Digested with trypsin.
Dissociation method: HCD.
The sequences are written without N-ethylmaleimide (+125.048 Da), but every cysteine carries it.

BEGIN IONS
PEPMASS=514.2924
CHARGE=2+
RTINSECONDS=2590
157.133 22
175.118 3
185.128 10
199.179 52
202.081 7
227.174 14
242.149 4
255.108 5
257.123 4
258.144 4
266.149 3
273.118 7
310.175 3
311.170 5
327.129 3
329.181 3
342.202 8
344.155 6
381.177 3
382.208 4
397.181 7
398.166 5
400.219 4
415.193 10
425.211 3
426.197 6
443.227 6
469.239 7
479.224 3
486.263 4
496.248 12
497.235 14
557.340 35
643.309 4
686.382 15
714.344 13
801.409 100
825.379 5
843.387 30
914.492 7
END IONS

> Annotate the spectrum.
157.133: int. AI-CO, 175.118: y1, 185.128: int. AI, 199.179: a2, 227.174: b2, 342.202: b3, 557.340: y5, 686.382: y6, 801.409: y7, 914.492: y8

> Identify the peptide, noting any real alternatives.
#1 LIDEPTAIR [almost certain]

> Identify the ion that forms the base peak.
Ion: y7. m/z: 801.409. Corresponds to the last 7 residues (DEPTAIR), charge 1+.

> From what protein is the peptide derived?
FAD-binding domain-containing protein (AAT19DRAFT_10338, A0A2T0A0D9, Rhodotorula toruloides), residues 221 to 229 (other genes whose proteins hold it: 3).